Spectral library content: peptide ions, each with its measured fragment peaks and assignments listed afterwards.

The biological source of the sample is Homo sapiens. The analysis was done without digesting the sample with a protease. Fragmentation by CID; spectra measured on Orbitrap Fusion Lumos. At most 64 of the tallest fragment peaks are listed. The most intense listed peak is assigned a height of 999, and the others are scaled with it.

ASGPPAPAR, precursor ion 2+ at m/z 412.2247
127.087 59
147.076 20
151.075 79
159.076 19 (b2)
171.149 21
178.252 380
178.262 299
198.087 26 (b3-H2O)
199.144 17
256.153 23 (y5^2)
280.925 74
295.140 21 (b4-H2O)
297.952 64
304.679 854 (y6^2)
313.150 55 (b4)
317.877 27
327.682 17
333.189 999 (y7^2)
335.887 51
343.208 232 (y3)
344.178 98
345.549 15
350.720 19
366.692 128
367.867 16
372.692 28
375.219 17
376.706 70 (y8^2)
376.906 17
377.199 90
377.534 14
379.699 22
381.697 257
393.802 17
394.211 42
395.182 14
414.245 18 (y4)
444.492 21
444.766 26
457.245 18
463.231 46 (b6-H2O)
481.238 85 (b6)
482.209 75
486.283 14
509.275 14
510.983 15
511.298 498 (y5)
515.217 16
515.761 117
518.283 196
520.780 43
521.274 87
529.786 140
532.805 16
539.230 143
565.299 48
578.294 58 (b7)
582.752 17
597.274 24
608.352 47 (y6)
649.331 22 (b8)
654.355 19
665.372 132 (y7)
678.394 56
Certainty: almost certain, 99%

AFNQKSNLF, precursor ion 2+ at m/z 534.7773
151.081 220
151.088 122
166.086 51 (y1)
178.257 701
178.267 226
191.117 61 (a2)
219.112 55 (b2)
221.084 117
239.094 41
352.151 186
358.164 521
369.121 58
370.123 130
371.118 38
371.202 37 (internal NQK)
375.201 55 (y3-H2O)
393.211 592 (y3)
412.258 38
415.222 155
425.723 50 (y7^2)
435.211 116
438.240 148
440.224 112
443.229 107 (b8-H2O^2)
443.723 221 (b8-NH3^2)
452.236 353 (b8^2)
461.215 43 (b4)
468.503 39
481.230 48
489.268 39
490.279 380
494.759 36
499.320 148
503.842 39
509.177 40
515.864 45
516.053 35
516.210 50
516.255 90
516.401 56
516.515 38
516.575 51
516.805 55
517.212 57
517.286 999
517.328 112
554.911 46
554.974 37
558.618 45
560.131 47
564.184 44
576.913 48
599.540 45
601.191 44
601.281 43
608.338 61 (y5)
628.227 127
706.337 50
713.345 173
736.396 98 (y6)
790.381 121 (b7)
850.443 186 (y7)
883.444 40
903.470 370 (b8)
Certainty: almost certain, 99%